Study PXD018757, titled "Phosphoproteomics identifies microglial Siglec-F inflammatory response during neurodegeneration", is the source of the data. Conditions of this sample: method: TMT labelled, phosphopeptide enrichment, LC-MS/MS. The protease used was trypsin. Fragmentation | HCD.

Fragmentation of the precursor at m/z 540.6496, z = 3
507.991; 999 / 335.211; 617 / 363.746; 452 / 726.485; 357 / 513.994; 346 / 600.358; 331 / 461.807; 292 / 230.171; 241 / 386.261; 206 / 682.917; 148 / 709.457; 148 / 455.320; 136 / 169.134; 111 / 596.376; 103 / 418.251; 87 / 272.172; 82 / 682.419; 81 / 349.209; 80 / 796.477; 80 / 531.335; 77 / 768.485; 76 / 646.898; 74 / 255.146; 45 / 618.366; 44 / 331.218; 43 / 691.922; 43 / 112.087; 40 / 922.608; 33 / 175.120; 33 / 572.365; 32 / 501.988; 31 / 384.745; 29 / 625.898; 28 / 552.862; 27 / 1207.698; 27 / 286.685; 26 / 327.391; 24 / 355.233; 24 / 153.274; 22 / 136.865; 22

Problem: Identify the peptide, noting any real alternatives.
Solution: [TMT6plex]-TSLS[Phospho]PVPK[TMT6plex]PR (prob. 99%)

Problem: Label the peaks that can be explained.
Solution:
m/z 175.120: y1
m/z 272.172: y2
m/z 726.485: y4
m/z 363.746: y4(2+)
m/z 922.608: y6
m/z 461.807: y6(2+)
m/z 331.218: b1
m/z 418.251: b2
m/z 531.335: b3
m/z 255.146: y2-NH3
m/z 709.457: y4-NH3
m/z 355.233: y4-NH3(2+)
m/z 552.862: y8-H3PO4(2+)
m/z 596.376: y9-H3PO4(2+)
m/z 600.358: b4-H3PO4
m/z 796.477: b6-H3PO4
m/z 625.898: b8-H3PO4(2+)
m/z 507.991: parent-H3PO4(3+)
m/z 455.320: internal PK[TMT6plex]
m/z 112.087: immonium R-NH3
m/z 230.171: whole tag

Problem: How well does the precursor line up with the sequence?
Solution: Referenced to the computed m/z of 540.6477, the error is +3.5 ppm.

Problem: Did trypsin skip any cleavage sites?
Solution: No missed sites.

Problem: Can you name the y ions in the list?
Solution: y1, y2, y4 and y6.

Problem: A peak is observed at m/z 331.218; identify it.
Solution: The m/z 331.218 peak is b1, meaning the first residue (T), charge 1+.